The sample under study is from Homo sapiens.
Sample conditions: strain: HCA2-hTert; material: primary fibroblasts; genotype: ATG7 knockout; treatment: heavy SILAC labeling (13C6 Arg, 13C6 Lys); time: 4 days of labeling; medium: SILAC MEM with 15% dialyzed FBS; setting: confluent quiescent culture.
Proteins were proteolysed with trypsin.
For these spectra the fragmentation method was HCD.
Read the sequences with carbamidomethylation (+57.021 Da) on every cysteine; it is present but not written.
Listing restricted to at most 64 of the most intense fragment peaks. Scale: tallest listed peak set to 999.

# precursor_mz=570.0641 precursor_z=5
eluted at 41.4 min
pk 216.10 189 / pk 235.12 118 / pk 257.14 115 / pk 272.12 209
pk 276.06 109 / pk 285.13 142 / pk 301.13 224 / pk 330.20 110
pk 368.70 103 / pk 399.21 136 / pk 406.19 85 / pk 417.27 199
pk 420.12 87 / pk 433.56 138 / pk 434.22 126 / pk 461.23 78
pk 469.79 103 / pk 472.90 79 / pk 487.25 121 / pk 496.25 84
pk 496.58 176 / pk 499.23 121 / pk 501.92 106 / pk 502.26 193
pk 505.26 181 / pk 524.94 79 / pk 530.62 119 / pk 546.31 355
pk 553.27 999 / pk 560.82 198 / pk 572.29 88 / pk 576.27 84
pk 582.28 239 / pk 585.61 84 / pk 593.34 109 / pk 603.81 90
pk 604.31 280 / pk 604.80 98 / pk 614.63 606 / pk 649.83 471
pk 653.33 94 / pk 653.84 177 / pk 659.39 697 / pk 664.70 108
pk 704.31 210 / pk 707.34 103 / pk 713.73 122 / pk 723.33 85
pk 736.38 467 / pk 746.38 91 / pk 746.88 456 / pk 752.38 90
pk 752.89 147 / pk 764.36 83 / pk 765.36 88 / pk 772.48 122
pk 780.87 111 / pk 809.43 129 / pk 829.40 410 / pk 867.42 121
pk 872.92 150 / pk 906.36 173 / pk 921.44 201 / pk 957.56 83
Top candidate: VASASAGSCDVPSPFN[+0.9840]HRPGSHLDSHR
Conf.: fairly confident, 90%
Calculated monoisotopic mass: 2845.2950 Da
Precursor mass error: -3.8 ppm
Matched intensity: 36%
From protein: Drebrin (DBN1, Q16643)
Position in protein: 300-326
Species: Homo sapiens
Measured neutral mass: 2845.284 Da
Stretches of unproven order: V1-A6, G7-D10, H17-D24, S25-R27
Peak annotations:
216.10: internal SAG
399.21: y3
420.12: internal GSCD
433.56: y11+++
487.25: b6
553.27: y14+++
572.29: y10-H2O++
582.28: y15+++
614.63: y16+++
649.83: y11++
707.34: y12++
780.87: y13++
829.40: y14++
872.92: y15++
906.36: b10
921.44: y16++